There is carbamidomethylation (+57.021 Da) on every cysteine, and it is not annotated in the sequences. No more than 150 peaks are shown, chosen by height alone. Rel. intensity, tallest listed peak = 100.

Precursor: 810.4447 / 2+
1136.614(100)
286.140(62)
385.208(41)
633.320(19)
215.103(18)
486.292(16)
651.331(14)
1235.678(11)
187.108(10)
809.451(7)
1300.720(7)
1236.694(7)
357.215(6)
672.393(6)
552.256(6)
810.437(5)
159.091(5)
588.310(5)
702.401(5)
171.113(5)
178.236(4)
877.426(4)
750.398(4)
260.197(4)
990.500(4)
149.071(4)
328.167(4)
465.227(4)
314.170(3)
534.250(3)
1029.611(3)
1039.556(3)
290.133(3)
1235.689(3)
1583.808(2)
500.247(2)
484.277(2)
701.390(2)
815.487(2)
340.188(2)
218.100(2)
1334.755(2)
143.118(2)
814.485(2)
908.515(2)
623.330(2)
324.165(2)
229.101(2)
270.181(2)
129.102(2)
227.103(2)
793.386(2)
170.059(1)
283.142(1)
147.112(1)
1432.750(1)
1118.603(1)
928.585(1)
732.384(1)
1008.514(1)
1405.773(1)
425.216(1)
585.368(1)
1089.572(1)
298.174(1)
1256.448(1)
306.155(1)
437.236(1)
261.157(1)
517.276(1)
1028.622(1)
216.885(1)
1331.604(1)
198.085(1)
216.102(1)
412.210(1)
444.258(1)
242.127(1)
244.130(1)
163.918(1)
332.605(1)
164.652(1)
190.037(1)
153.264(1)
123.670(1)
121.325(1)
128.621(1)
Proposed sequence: DVAVVPMVHSVPELK (secure, 99%)
Chemical formula: C73H122N18O21S; Monoisotopic mass: 1618.8753 Da; Mass error: -0.3 ppm; Intensity explained: 69%; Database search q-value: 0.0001; Order not fixed by the main ion series: D1-V2, V8-H9, S10-V11, P12-E13
Annotated peaks: 129.102 -> y(1)-H2O, 143.118 -> VA-CO internal, 147.112 -> y(1), 171.113 -> VA internal, 187.108 -> a(2), 215.103 -> b(2), 227.103 -> PE internal, 229.101 -> PM internal, 260.197 -> y(2), 270.181 -> VAV internal, 286.140 -> b(3), 306.155 -> VHS-H2O internal, 324.165 -> VHS internal, 328.167 -> VPM internal, 340.188 -> PEL internal, 357.215 -> a(4), 385.208 -> b(4), 465.227 -> PMVH internal, 484.277 -> b(5), 486.292 -> y(4), 552.256 -> PMVHS internal, 651.331 -> PMVHSV internal, 672.393 -> y(6), 908.515 -> y(8), 1039.556 -> y(9), 1118.603 -> y(10)-H2O, 1136.614 -> y(10), 1235.678 -> y(11), 1334.755 -> y(12)

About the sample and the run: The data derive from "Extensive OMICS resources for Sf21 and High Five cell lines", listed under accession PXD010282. Species listed for the study: Spodoptera frugiperda and Trichoplusia ni. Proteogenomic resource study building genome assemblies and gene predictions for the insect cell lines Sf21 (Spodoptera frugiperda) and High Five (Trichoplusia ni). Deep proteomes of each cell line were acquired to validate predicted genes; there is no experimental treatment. The sample: strain: High Five; material: cells; extract: tryptic peptides, high pH reversed-phase prefractionated; method: MaxQuant Andromeda peak list, HCD FTMS. For digestion, trypsin was used. Fragment m/z values are singly charged equivalents where a charge could be assigned, and as recorded otherwise.